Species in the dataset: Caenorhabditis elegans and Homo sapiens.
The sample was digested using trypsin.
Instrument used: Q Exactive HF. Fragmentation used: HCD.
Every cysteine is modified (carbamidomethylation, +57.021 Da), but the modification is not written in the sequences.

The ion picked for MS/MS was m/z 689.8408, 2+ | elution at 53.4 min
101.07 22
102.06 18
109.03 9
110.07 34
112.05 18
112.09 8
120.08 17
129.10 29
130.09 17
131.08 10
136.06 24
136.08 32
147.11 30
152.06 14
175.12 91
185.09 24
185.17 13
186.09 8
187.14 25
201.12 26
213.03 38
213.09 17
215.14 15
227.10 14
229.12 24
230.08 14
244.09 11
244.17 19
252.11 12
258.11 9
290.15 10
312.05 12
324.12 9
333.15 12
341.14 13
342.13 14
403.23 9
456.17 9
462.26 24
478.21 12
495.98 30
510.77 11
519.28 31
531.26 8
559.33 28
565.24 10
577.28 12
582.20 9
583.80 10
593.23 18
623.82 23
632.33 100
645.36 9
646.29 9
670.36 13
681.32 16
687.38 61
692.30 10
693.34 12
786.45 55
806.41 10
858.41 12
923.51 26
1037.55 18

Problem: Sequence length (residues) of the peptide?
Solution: Its length is 12 residues.

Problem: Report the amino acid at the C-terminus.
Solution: That is arginine (R).

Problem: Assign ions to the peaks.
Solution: 175.12: y(1) | 290.15: y(2) | 403.23: y(3) | 559.33: y(5) | 687.38: y(6) | 786.45: y(7) | 923.51: y(8) | 462.26: y(8)^2+ | 1037.55: y(9) | 519.28: y(9)^2+ | 583.80: y(10)^2+ | 632.33: y(11)^2+ | 213.09: b(2) | 342.13: b(3) | 456.17: b(4) | 593.23: b(5) | 692.30: b(6) | 510.77: y(9)-17^2+ | 623.82: y(11)-17^2+ | 324.12: b(3)-18 | 185.09: a(2) | 565.24: a(5) | 681.32: precursor-17^2+ | 186.09: int(QG) | 201.12: int(LD-28) | 227.10: int(PE) | 229.12: int(LD) | 244.09: int(EN) | 252.11: int(NH) | 341.14: int(PEN) | 478.21: int(PENH) | 577.28: int(PENHV) | 101.07: Q immonium | 102.06: E immonium | 110.07: H immonium | 112.09: R-17 immonium

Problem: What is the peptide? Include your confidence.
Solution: {"DPENHVQGVLDR": 0.99}

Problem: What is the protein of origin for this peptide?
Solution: Nucleolar GTP-binding protein 2 (ngp-1, Q9XXN4, Caenorhabditis elegans), residues 404 to 415.